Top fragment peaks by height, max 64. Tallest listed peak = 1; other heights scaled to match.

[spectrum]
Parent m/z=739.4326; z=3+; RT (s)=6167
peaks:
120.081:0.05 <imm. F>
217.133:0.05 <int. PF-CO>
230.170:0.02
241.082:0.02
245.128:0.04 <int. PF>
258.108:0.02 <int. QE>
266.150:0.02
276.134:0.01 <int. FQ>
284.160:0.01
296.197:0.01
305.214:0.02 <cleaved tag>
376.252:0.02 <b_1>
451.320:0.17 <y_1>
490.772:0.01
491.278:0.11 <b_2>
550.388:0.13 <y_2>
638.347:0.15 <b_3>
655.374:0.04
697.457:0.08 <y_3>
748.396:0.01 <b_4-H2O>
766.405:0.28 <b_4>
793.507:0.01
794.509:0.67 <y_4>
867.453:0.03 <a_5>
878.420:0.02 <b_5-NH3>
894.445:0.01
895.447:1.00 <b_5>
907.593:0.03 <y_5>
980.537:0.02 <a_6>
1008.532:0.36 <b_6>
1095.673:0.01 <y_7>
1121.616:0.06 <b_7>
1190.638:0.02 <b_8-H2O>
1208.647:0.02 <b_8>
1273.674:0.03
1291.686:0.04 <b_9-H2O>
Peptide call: [+304.2071]-ADFQEIISTLPFVK[+304.2071]
Reliability: very high, 99%
Lower-ranked matches: none
Molecular formula: C92[13C]14H168N18[15N]4O28
Precursor mass error: +0.5 ppm
Matched intensity: 95%
Bonds covered: 13 of 13
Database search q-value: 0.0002
Protein: Protein TANC1 (Tanc1, Q6F6B3)
Location: 621-634
Neutral mass: 2215.276 Da
Order not shown by the fragments: none

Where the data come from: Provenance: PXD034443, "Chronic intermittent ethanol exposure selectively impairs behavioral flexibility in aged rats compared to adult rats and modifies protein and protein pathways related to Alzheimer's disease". The sample originates from Rattus norvegicus. Sample details: material: hippocampus; time: young adult (8 weeks old at start); tmt mix: ethanol gavage and water gavage rats; fraction: 17. The digestion used trypsin. These spectra were measured on Q Exactive HF.